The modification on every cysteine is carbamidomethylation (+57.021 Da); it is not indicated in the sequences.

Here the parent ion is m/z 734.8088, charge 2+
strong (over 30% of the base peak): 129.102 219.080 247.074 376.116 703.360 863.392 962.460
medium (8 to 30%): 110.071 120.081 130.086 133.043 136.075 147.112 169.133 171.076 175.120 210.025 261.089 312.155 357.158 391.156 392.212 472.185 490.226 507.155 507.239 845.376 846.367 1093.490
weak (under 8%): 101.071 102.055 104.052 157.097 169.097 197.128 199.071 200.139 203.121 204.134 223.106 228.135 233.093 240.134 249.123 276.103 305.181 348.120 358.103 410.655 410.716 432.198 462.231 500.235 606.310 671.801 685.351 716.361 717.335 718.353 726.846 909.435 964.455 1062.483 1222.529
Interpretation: DMEMVCPVDSTGK (secure, 99%)
Mods: only the fixed ones | Chemical formula: C58H97N15O23S3 | Calculated monoisotopic mass: 1467.6044 Da | Precursor error: -0.9 ppm | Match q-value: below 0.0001 | Protein: Isoleucine--tRNA ligase, cytoplasmic (DPMN_005150, A0A9D4MP44) | Protein positions: 355-367 | Order not shown by the fragments: D1-M2
Fragment matches:
| m/z | ion |
|---|---|
| 102.055 | imm. E |
| 104.052 | imm. M |
| 129.102 | y1-H2O |
| 130.086 | y1-NH3 |
| 133.043 | imm. C(cam) |
| 147.112 | y1 |
| 169.133 | internal PV-CO |
| 197.128 | internal PV |
| 204.134 | y2 |
| 219.080 | a2 |
| 233.093 | internal ME-CO |
| 247.074 | b2 |
| 261.089 | internal ME |
| 305.181 | y3 |
| 312.155 | internal PVD |
| 348.120 | a3 |
| 357.158 | internal VCP |
| 358.103 | b3-H2O |
| 376.116 | b3 |
| 392.212 | y4 |
| 432.198 | y8^2 |
| 472.185 | internal CPVD |
| 500.235 | internal PVDST |
| 507.155 | b4 |
| 507.239 | y5 |
| 606.310 | y6 |
| 685.351 | y7-H2O |
| 703.360 | y7 |
| 845.376 | y8-H2O |
| 846.367 | y8-NH3 |
| 863.392 | y8 |
| 962.460 | y9 |
| 1093.490 | y10 |
| 1222.529 | y11 |

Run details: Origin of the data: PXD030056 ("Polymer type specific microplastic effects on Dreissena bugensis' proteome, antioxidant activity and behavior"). Sample from Dreissena rostriformis bugensis. Proteins were cut into peptides with trypsin. Spectrometer: Q Exactive HF-X.